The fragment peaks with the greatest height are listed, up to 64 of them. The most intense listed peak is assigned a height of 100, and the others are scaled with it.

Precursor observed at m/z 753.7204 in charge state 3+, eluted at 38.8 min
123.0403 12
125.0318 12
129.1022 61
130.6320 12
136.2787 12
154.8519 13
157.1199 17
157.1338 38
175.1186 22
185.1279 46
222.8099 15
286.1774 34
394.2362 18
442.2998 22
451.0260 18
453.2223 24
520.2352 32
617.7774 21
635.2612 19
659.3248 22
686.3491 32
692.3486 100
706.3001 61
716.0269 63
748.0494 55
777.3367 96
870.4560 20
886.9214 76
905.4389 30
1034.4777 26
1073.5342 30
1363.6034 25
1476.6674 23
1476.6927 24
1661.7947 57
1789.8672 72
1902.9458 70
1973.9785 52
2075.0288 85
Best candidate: LATALQK(cam)LEEAEKAADESER
Certainty: very likely, 85%
Also possible: something unlisted, long shot, 15%
PTMs: carbamidomethylation on K7
Theoretical neutral mass: 2258.1390 Da
Observed mass: 2258.139 Da
Order taken from the database: E10-A11, E17-E19
Explained peaks: {"692.3486": "y18^3+", "777.3367": "y7", "2075.0288": "y18", "886.9214": "y15-NH3^2+", "1789.8672": "y15", "1902.9458": "y16", "716.0269": "y19^3+", "706.3001": "y6", "1661.7947": "y14", "748.0494": "prec-NH3^3+", "1973.9785": "y17", "185.1279": "b2", "157.1338": "a2", "286.1774": "b3", "520.2352": "y4", "1073.5342": "y19^2+", "905.4389": "y8", "1034.4777": "y9", "1363.6034": "y12", "453.2223": "y8^2+", "1476.6927": "y13", "175.1186": "y1", "617.7774": "y11^2+", "870.4560": "b16^2+", "635.2612": "y5"}

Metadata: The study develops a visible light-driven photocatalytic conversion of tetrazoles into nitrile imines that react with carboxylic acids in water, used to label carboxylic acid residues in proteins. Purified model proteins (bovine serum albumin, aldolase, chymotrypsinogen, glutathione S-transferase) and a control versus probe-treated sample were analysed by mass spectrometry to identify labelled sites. Sample details: material: aldolase protein. Enzyme used for proteolysis: trypsin. Fragmentation technique: HCD.